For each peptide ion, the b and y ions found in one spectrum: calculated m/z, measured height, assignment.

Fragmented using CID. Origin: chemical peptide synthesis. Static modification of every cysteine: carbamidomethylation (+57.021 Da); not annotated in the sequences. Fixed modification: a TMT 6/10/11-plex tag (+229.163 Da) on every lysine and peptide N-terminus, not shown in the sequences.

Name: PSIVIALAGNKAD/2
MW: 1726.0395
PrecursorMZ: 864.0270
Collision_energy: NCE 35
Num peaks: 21
414.255 160 b2
527.339 280 b3
562.340 60 y3
626.407 529 b4
676.383 110 y4
733.404 519 y5
739.492 480 b5
761.990 749 b11(2+)
797.508 999 b12(2+)
804.441 490 y6
810.529 529 b6
917.525 320 y7
923.613 370 b7
988.562 470 y8
994.650 330 b8
1051.671 70 b9
1101.646 410 y9
1165.714 60 b10
1200.715 370 y10
1313.799 50 y11
1400.831 30 y12

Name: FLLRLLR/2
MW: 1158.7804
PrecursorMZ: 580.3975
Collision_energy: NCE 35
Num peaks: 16
175.119 250 y1
288.203 59 y2
377.239 226 b1
380.258 262 b4(2+)
392.282 36 y6(2+)
401.287 262 y3
436.800 119 b5(2+)
490.323 309 b2
493.342 369 b6(2+)
557.388 238 y4
603.407 155 b3
670.472 107 y5
759.508 178 b4
783.556 238 y6
872.592 119 b5
985.676 999 b6

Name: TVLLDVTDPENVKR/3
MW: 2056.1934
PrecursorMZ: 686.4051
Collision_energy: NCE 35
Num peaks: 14
373.248 182 y4(2+)
430.286 45 b2
486.295 45 y6(2+)
543.370 91 b3
643.867 500 y9(2+)
656.454 91 b4
757.922 45 y11(2+)
771.481 363 b5
814.464 136 y12(2+)
863.999 45 y13(2+)
870.550 45 b6
942.048 45 b13(2+)
971.597 91 b7
1086.624 999 b8

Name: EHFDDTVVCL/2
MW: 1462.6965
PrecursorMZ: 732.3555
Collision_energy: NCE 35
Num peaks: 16
292.133 180 y2
359.213 20 b1
391.201 90 y3
487.724 70 b6(2+)
496.272 10 b2
537.259 270 b7(2+)
553.253 30 y9(2+)
586.793 360 b8(2+)
591.317 10 y5
643.340 30 b3
666.808 999 b9(2+)
758.367 20 b4
873.394 30 b5
974.442 40 b6
1073.510 300 b7
1172.578 490 b8